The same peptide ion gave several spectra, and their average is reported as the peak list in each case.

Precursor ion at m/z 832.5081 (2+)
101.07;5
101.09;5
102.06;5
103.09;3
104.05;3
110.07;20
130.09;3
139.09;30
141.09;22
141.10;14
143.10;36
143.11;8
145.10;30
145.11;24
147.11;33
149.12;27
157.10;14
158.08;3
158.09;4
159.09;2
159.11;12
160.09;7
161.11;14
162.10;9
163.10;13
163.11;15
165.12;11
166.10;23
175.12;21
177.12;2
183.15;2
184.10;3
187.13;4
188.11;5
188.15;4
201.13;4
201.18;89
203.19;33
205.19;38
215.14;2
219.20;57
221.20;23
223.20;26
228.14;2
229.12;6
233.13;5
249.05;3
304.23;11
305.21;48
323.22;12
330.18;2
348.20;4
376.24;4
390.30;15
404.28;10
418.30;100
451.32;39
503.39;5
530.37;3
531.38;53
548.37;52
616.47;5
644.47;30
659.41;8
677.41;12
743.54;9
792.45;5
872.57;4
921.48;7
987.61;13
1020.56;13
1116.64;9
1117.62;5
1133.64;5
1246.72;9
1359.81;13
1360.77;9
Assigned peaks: 102.06 [imm. E]; 305.21 [intact tag]; 390.30 [a1]; 418.30 [b1]; 451.32 [y1]; 503.39 [a2]; 530.37 [y2-H2O]; 531.38 [b2]; 548.37 [y2]; 616.47 [a3]; 644.47 [b3]; 659.41 [y3-H2O]; 677.41 [y3]; 743.54 [b4]; 792.45 [y4]; 872.57 [b5]; 921.48 [y5]; 987.61 [b6]; 1020.56 [y6]; 1116.64 [b7]; 1133.64 [y7]; 1246.72 [y8]
Possible sequences:
#1 (itraq8)-ILIVEDEPK(itraq8) (confidence 0.99)
Theoretical neutral mass: 1663.0017 Da | Intensity explained: 36% | Bond coverage: 8 of 8 | Protein match: Transcriptional regulatory protein BaeR (baeR, P69228) | Position in protein: 13-21 | Protein's organism: Escherichia coli | Order taken from the database: none

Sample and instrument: The sample originates from Escherichia coli. The method of fragmentation was HCD.